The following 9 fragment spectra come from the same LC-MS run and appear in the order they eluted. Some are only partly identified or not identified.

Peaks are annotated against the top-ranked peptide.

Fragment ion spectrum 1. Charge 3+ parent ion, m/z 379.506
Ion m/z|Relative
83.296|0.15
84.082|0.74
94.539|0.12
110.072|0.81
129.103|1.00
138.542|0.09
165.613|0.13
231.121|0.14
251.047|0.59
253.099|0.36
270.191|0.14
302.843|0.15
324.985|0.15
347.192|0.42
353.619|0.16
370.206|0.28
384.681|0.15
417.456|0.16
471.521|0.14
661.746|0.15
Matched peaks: none
Top hit: no reliable match

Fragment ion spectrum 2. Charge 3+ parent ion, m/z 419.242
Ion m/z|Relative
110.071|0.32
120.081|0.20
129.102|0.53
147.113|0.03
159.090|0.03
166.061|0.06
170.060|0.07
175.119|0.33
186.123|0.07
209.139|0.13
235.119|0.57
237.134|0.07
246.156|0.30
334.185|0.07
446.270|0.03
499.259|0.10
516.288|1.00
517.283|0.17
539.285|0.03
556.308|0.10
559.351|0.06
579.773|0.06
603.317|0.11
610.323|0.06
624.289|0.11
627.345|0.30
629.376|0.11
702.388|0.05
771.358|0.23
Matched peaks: 175.12 y1, 516.29 y4, 629.38 y5, 556.31 b5, 627.35 b6, 499.26 y4-NH3, 539.29 b5-NH3, 610.32 b6-NH3
Top hit: KALENAINNLR
Confidence in the match: very likely, 90%
Not ruled out: nothing close

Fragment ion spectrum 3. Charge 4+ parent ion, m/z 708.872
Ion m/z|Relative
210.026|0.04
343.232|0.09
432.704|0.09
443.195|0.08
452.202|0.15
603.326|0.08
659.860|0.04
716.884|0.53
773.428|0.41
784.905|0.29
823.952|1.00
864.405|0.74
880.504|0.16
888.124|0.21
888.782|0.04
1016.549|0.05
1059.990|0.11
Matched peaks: 603.33 y10 2+, 659.86 y11 2+, 716.88 y12 2+, 773.43 y13 2+, 823.95 y14 2+, 880.50 y15 2+, 1016.55 y18 2+, 888.12 y24 3+
Top hit: AVPSGFNQGNTLTLNLNRPDFTTAKR
Confidence in the match: very likely, 90%
Not ruled out: nothing close

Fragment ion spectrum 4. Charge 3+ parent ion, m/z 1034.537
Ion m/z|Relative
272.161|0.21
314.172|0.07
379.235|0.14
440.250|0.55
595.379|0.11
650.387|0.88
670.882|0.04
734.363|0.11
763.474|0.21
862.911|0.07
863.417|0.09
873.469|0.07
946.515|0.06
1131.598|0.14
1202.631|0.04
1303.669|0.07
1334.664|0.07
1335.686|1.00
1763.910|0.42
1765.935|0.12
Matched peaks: none
Top hit: no reliable match

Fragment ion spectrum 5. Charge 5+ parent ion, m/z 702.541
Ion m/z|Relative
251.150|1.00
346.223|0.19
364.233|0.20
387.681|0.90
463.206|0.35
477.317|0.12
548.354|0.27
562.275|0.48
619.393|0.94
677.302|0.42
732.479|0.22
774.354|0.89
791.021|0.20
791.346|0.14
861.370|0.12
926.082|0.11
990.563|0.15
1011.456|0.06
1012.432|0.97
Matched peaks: none
Top hit: unassigned

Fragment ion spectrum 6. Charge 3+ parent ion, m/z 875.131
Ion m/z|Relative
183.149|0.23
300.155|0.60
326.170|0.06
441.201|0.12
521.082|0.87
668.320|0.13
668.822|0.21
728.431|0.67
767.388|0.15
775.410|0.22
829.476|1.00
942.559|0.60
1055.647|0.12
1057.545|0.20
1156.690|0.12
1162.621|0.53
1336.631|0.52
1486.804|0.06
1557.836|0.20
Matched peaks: 728.43 y6, 829.48 y7, 942.56 y8, 1055.65 y9, 1156.69 y10, 1486.80 y13, 1557.84 y14, 1057.55 y19 2+, 1162.62 y21 2+, 775.41 y21 3+, 300.16 b3, 326.17 internal DLP, 668.32 internal PIDDLN
Top hit: ADLPIDDLNVASNETLITPDQLKK
Confidence in the match: very likely, 90%
Not ruled out: nothing close

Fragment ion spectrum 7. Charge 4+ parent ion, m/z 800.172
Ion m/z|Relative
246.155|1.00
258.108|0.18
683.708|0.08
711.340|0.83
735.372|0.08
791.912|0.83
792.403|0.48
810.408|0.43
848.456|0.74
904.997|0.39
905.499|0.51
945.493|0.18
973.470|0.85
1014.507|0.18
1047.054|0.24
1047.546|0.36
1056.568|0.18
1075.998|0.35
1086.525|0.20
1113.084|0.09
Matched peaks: none
Top hit: no reliable match

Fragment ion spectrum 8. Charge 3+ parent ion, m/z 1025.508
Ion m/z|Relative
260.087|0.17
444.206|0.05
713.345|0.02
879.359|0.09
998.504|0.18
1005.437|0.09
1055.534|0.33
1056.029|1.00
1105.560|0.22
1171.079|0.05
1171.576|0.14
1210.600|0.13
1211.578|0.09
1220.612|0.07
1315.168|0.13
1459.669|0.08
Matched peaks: none
Top hit: no confident match

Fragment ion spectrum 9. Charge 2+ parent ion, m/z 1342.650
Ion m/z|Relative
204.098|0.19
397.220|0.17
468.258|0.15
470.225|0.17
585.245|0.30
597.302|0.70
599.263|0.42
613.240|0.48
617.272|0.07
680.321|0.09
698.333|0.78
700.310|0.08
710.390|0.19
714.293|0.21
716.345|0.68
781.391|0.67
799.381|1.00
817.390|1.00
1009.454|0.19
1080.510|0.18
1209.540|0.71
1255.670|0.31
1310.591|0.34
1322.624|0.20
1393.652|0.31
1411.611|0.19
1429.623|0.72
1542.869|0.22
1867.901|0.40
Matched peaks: 204.10 y2, 1255.67 y12, 1867.90 y18, 617.27 b6, 716.35 b7, 817.39 b8, 1429.62 b14, 599.26 b6-H2O, 698.33 b7-H2O, 799.38 b8-H2O, 1411.61 b14-H2O, 397.22 internal PWL, 468.26 internal PWLA, 597.30 internal PWLAE, 613.24 internal PEADAE, 710.39 internal PWLAEL
Top hit: LDASETVTPEADAEPWLAELASALNA
Confidence in the match: toss-up, 60%
Not ruled out: anything else, toss-up, 40%

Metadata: Taxon: Pseudomonas putida KT2440. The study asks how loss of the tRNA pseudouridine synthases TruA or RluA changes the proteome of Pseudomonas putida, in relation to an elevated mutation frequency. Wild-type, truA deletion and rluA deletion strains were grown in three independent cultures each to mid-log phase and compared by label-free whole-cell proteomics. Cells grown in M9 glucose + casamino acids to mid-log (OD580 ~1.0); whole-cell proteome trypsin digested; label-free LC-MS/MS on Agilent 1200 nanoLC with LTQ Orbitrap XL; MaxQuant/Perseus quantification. The sample was digested using trypsin. The mass spectrometer was LTQ Orbitrap XL.